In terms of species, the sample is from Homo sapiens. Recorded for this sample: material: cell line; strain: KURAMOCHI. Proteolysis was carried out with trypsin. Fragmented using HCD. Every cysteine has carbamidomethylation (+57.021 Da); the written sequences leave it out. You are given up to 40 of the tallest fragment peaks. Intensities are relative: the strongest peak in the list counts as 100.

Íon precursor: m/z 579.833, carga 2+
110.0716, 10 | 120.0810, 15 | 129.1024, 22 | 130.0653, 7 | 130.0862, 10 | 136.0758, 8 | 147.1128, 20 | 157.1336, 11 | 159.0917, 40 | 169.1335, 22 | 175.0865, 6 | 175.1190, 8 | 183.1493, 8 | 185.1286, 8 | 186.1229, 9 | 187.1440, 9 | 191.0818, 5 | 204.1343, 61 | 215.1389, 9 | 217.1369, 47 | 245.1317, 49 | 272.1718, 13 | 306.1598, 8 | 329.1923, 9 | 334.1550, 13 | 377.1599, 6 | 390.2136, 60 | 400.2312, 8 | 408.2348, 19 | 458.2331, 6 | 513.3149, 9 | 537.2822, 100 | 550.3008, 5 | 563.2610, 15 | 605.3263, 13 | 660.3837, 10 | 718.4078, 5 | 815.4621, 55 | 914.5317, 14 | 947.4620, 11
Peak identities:
147.1128,y1 +K
605.3263,y6
718.4078,y7 +I
815.4621,y8 +P
408.2348,y8 2+
914.5317,y9 +V
245.1317,b2 +IM
129.1024,y1-H2O
130.0862,y1-NH3
217.1369,a2
Peptide call: IMVPINGSVTK (confidence 0.99)
Modified residues: none
Chemical formula: C51H91N13O15S
Intensity explained: 33%
Bond coverage: 5 of 10
Species: Homo sapiens
Precursor neutral mass: 1157.651 Da